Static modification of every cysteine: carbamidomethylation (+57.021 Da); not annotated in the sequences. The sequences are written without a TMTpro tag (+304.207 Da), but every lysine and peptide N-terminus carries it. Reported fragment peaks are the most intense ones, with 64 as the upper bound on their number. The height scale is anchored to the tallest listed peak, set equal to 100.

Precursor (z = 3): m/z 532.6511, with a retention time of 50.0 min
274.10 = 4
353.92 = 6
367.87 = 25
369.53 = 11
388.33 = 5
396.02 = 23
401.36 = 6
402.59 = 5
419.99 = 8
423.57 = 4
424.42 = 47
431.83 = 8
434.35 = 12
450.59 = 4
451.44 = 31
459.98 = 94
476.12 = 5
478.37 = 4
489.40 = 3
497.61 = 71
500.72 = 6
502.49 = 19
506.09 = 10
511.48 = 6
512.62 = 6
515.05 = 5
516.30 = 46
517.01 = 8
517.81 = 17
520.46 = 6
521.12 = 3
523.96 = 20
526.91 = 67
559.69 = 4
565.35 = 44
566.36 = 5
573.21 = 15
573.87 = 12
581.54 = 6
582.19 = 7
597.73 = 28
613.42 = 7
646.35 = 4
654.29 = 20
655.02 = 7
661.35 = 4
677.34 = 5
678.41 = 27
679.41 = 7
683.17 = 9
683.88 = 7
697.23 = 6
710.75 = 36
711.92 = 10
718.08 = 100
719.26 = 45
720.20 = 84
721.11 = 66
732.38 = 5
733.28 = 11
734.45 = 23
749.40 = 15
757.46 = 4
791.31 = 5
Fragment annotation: 451.44 = y1; 565.35 = y2; 678.41 = y3; 749.40 = y4; 431.83 = y5++; 434.35 = b1; 734.45 = b3; 367.87 = b3++; 424.42 = b4++; 459.98 = b5++; 516.30 = b6++; 526.91 = p-H2O+++; 566.36 = y2 isotope; 679.41 = y3 isotope
ID: EYHLAINK
Confidence: 0.99
PTMs: only the fixed ones | Molecular formula: C61[13C]14H120N14[15N]4O19 | Calculated mass: 1594.9328 Da | Precursor error: -0.8 ppm | Matched intensity: 37% | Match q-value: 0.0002 | Species: Homo sapiens | Measured neutral mass: 1594.931 Da | Order not fixed by the main ion series: Y2-H3

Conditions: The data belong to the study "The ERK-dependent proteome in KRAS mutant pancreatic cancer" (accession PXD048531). Source species: Homo sapiens. The sample: material: cultured cells; health: pancreatic ductal adenocarcinoma (KRAS mutant); extract: total peptides (global proteome); multiplexed conditions: SCH772984 1 uM vs vehicle (DMSO), 1 h and 24 h; fraction: 8. Enzymatic digestion was performed using trypsin. Fragmentation by CID; spectra measured on Orbitrap Fusion Lumos. Fragments were measured at unit resolution, so match them within 0.5 m/z.